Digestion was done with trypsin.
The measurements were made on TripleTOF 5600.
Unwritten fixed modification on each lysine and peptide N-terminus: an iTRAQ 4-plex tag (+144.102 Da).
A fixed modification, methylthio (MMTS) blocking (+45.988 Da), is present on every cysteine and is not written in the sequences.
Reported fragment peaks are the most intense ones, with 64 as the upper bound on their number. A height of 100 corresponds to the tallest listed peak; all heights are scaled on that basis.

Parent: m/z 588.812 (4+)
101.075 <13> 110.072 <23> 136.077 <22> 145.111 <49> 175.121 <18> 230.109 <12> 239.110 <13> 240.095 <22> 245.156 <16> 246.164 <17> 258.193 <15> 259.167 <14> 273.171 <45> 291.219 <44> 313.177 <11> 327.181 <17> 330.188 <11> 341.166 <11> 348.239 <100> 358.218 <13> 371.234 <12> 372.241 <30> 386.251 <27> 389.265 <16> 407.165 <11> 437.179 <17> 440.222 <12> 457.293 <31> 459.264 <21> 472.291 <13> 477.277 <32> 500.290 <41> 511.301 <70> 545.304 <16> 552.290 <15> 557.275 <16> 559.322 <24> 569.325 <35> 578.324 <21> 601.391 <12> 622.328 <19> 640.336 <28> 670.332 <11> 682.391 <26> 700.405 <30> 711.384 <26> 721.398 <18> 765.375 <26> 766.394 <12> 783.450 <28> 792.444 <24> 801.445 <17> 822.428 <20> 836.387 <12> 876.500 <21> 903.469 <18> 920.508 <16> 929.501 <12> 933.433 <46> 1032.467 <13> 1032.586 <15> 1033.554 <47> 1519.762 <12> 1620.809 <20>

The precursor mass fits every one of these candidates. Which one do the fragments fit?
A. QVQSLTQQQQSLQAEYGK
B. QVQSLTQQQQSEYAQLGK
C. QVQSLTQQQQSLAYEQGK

A (QVQSLTQQQQSLQAEYGK). Series b and y, matched ions: 11 for A, 8 for B and 8 for C.

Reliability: 99%
Peak annotations:
136.08 → imm(Y)
145.11 → whole tag
273.17 → b1
291.22 → y1
348.24 → y2
372.24 → b2
472.29 → a3
500.29 → b3
511.30 → y3
569.33 → b4-H2O
622.33 → y4-H2O
640.34 → y4
682.39 → b5-H2O
700.41 → b5
711.38 → y5
783.45 → b6-H2O
801.45 → b6
929.50 → b7